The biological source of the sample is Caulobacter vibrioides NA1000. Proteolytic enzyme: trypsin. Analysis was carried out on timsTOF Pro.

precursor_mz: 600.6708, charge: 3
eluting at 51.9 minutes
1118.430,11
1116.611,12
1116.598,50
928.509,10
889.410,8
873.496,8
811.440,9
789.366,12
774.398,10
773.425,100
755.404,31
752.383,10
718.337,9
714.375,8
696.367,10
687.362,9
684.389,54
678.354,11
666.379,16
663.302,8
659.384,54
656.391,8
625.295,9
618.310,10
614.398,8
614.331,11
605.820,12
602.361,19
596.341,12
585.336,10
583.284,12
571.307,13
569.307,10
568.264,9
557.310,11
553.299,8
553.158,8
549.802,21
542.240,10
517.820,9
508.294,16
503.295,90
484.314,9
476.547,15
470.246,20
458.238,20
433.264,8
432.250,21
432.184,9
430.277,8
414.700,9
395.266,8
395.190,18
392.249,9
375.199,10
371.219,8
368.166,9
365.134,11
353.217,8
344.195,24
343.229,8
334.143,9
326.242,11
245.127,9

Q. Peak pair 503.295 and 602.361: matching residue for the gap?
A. Spacing 99.066 -> valine (V), residue mass 99.068.

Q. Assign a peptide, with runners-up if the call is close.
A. TLVIGAEPFVNGVASAVR (near certain, 99%)

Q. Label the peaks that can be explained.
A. internal PF (245.127), internal LVI (326.242), internal PFV (344.195), y4 (432.250), internal PFVN (458.238), b5 (484.314), y5 (503.295), y11-H2O^2+ (549.802), y6-NH3 (585.336), y6 (602.361), y12-H2O^2+ (614.331), y7 (659.384), b7-H2O (666.379), y14-H2O^2+ (678.354), b7 (684.389), y14^2+ (687.362), y8-H2O (755.404), y8 (773.425), b9 (928.509), y11 (1116.611)

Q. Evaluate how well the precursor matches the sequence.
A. Calc. m/z 600.6720, error -2.0 ppm.

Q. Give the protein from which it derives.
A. tRNA (guanine-N(7)-)-methyltransferase (trmB, B8GX04), residues 78 to 95.

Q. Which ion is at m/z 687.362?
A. Peak at m/z 687.362, assigned y14^2+: the last 14 residues (GAEPFVNGVASAVR), charge 2+.